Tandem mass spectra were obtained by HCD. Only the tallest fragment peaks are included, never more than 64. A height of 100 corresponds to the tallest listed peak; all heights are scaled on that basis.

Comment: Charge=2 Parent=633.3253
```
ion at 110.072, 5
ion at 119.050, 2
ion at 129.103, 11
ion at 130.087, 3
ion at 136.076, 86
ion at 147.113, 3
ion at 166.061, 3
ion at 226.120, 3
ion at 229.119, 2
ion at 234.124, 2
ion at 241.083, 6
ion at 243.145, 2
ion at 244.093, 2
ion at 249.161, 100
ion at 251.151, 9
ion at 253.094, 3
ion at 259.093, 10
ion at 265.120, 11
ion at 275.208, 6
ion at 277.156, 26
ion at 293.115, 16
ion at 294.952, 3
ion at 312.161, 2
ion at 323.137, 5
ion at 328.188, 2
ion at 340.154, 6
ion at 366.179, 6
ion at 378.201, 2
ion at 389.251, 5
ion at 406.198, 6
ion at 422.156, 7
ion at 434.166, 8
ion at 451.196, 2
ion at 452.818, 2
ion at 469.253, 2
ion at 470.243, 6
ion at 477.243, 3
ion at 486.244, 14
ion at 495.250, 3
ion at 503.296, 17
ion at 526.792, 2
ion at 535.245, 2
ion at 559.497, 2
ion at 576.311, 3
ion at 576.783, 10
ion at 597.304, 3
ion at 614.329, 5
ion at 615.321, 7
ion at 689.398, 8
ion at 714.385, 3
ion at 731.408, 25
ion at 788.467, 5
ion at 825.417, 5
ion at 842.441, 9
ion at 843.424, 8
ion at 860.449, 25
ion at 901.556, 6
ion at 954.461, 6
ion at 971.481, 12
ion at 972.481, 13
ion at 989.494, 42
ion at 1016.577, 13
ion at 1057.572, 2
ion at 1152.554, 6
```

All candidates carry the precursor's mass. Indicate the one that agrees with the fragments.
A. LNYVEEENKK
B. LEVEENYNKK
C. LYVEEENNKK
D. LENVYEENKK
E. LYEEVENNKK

Pick E, LYEEVENNKK.

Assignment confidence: 99%
Peak labels:
y_1	147.113
y_2	275.208
y_3	389.251
y_4	503.296
y_6	731.408
y_7	860.449
y_8	989.494
y_8 2+	495.250
y_9	1152.554
y_9 2+	576.783
b_2	277.156
b_3	406.198
b_4	535.245
y_1-H2O	129.103
y_1-NH3	130.087
y_5-H2O	614.329
y_6-NH3	714.385
y_7-H2O	842.441
y_7-NH3	843.424
y_8-H2O	971.481
y_8-H2O 2+	486.244
a_2	249.161
a_3	378.201
EV internal	229.119
EE-H2O internal	241.083
NK internal	243.145
EN internal	244.093
EE internal	259.093
YE-CO internal	265.120
YE internal	293.115
YEE internal	422.156
immonium Y	136.076
y_8-H2O M+1	972.481